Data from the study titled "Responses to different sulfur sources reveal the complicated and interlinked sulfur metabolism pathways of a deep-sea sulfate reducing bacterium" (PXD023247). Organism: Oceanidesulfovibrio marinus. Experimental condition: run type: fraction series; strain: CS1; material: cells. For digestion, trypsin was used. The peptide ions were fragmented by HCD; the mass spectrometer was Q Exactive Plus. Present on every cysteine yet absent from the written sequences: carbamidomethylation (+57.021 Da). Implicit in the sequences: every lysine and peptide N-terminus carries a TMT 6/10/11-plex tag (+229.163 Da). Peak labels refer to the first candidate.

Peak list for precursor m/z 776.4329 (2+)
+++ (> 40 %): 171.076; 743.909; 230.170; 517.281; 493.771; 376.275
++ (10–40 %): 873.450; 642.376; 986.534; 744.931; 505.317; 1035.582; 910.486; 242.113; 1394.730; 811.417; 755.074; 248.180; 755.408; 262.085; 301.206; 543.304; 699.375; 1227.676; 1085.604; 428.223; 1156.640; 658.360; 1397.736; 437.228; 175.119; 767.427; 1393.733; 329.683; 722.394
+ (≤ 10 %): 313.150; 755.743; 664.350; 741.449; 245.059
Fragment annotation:
ion	m/z
y_1	376.275
y_2	505.317
y_3	642.376
y_4	741.449
y_6	1035.582
b_1	301.206
b_3	517.281
b_4	664.350
b_5	811.417
b_6	910.486
precursor-H2O++	767.427
intact tag	230.170
Proposed sequence: ATDFFVHEK
Certainty: very strong, 99%
Modifications: only the fixed ones | Calculated monoisotopic mass: 1550.8499 Da | Precursor mass error: +0.9 ppm | Matched intensity: 33% | Backbone bonds with an ion: 7 of 8 | Measured neutral mass: 1550.851 Da | Residues whose order the peaks leave open: T2-D3